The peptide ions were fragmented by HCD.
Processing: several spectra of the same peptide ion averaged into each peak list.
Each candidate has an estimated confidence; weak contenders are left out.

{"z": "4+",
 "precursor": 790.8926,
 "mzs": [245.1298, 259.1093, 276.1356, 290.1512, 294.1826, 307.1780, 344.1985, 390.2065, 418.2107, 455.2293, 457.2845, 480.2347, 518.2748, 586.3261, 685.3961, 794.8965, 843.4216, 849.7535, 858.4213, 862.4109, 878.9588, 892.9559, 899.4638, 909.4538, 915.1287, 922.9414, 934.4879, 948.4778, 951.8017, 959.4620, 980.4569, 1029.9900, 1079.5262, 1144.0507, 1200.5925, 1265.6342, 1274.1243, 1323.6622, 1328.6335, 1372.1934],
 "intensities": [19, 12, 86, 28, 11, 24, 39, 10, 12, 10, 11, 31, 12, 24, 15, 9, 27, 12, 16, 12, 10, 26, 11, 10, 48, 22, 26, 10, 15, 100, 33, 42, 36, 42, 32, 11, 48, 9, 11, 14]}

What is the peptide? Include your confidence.
AAFQPVFLEVVDESYRHNVPAGSESHFK (confidence 0.99)

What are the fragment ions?
276.14 (internal-FQ), 290.15 (b3), 294.18 (y2), 344.20 (internal-PVF), 390.21 (internal-FLE), 418.21 (b4), 457.28 (internal-PVFL), 480.23 (y9(2+)), 518.27 (y4), 586.33 (internal-PVFLE), 685.40 (internal-PVFLEV), 849.75 (y22(3+)), 858.42 (y15(2+)), 862.41 (y8), 915.13 (y24(3+)), 922.94 (y16(2+)), 959.46 (y9), 980.46 (y17(2+)), 1029.99 (y18(2+)), 1079.53 (y19(2+)), 1144.05 (y20(2+)), 1200.59 (y21(2+)), 1274.12 (y22(2+)), 1323.66 (y23(2+)), 1372.19 (y24(2+))

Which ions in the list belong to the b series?
b3 and b4.

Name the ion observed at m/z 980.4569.
The ion at m/z 980.4569 is y17(2+), corresponding to the last 17 residues (DESYRHNVPAGSESHFK), charge 2+.

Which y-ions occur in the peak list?
y2, y4, y8, y9, y15, y16, y17, y18, y19, y20, y21, y22, y23 and y24.